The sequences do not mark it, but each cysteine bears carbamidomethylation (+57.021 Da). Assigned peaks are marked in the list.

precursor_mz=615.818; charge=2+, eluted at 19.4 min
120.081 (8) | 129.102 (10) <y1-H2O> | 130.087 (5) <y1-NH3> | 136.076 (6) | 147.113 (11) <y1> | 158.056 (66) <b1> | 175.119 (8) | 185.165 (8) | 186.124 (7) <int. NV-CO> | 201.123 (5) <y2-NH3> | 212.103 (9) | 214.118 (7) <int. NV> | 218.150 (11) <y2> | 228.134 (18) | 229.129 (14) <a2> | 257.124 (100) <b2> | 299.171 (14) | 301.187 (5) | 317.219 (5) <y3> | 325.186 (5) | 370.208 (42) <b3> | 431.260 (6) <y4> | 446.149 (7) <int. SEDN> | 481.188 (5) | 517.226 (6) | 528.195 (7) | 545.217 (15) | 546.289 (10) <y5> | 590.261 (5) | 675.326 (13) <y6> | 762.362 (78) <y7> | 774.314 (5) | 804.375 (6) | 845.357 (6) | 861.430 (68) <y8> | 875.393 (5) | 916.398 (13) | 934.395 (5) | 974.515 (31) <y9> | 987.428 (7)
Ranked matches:
  [+43.0058]-NVLVSEDNVAK (high, 99%)
PTMs: carbamylation on the N-terminus
Chemical formula: C51H87N15O20
Calculated monoisotopic mass: 1229.6252 Da
Share of listed intensity explained: 75%
Backbone bonds with an ion: 10 of 10
Taxon: Homo sapiens
Neutral mass: 1229.621 Da
Order not shown by the fragments: none

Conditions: organism=Homo sapiens. Conditions of this sample: run type: fraction series; strain: HEK293; material: cells; fraction: 03. The proteins had been digested by trypsin. Fragmentation | HCD.